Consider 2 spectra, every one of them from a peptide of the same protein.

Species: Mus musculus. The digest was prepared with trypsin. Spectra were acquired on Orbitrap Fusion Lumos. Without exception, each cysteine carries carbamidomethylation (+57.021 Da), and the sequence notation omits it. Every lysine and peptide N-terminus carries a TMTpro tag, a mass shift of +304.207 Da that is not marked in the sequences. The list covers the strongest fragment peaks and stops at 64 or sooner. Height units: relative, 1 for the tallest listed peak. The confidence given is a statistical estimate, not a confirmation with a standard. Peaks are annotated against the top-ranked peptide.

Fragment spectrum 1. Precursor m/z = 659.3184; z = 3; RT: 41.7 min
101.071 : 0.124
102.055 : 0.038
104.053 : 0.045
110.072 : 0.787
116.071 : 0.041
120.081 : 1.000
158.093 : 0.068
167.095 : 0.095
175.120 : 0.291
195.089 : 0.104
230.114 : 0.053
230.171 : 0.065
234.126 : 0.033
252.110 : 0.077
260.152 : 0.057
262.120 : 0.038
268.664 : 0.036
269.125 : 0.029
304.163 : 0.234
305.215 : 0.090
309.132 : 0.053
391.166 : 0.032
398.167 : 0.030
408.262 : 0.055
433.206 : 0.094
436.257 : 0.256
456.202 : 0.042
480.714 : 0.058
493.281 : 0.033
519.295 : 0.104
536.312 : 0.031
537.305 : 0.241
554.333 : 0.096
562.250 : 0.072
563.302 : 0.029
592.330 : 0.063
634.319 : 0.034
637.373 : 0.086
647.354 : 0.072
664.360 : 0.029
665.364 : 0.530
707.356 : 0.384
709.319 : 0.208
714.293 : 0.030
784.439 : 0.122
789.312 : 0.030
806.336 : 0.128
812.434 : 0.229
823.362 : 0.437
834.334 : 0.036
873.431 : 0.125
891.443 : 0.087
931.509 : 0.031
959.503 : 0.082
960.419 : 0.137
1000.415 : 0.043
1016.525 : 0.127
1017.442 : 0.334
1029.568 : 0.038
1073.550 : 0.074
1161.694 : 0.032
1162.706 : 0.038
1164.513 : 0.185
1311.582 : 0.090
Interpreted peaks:
m/z 175.120: y1 +R
m/z 304.163: y2 +E
m/z 433.206: y3 +E
m/z 562.250: y4 +E
m/z 709.319: y5 +F
m/z 823.362: y6 +N
m/z 960.419: y7 +H
m/z 480.714: y7(2+)
m/z 1017.442: y8 +G
m/z 1164.513: y9 +F
m/z 1311.582: y10 +F
m/z 436.257: b1 +M
m/z 537.305: b2 +T
m/z 665.364: b3 +Q
m/z 812.434: b4 +F
m/z 959.503: b5 +F
m/z 1016.525: b6 +G
m/z 634.319: b8(2+) +HN
m/z 158.093: y1-NH3
m/z 806.336: y6-NH3
m/z 1000.415: y8-NH3
m/z 519.295: b2-H2O
m/z 647.354: b3-H2O
m/z 408.262: a1
m/z 637.373: a3
m/z 784.439: a4
m/z 931.509: a5
m/z 167.095: int GH-CO
m/z 195.089: int GH
m/z 230.114: int TQ
m/z 234.126: int NF-CO
m/z 252.110: int HN
m/z 262.120: int NF
m/z 309.132: int GHN
m/z 391.166: int NFE
m/z 456.202: int FGHN
m/z 101.071: Imm-Q
m/z 102.055: Imm-E
m/z 104.053: Imm-M
m/z 110.072: Imm-H
m/z 120.081: Imm-F
m/z 305.215: tag ion
Suggested sequence: MTQFFGHNFEEER
Probability correct: 99%

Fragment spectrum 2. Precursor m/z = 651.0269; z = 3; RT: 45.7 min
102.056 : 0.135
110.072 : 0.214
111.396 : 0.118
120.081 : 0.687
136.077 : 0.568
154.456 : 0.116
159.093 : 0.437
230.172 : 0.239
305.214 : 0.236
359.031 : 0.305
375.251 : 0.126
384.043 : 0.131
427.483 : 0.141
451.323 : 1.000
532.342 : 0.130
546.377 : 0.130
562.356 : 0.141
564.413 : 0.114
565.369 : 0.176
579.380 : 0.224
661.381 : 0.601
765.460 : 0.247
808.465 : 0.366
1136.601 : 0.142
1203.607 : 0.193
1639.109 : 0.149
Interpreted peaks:
m/z 451.323: y1 +K
m/z 579.380: y2 +Q
m/z 765.460: y3 +W
m/z 532.342: b2 +NL
m/z 661.381: b3 +E
m/z 808.465: b4 +F
m/z 562.356: y2-NH3
m/z 102.056: Imm-E
m/z 120.081: Imm-F
m/z 136.077: Imm-Y
m/z 159.093: Imm-W
m/z 305.214: tag ion
Suggested sequence: NLEFYSQWQK
Probability correct: 99%

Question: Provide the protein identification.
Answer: DmX-like protein 1 (Dmxl1, Q6PNC0).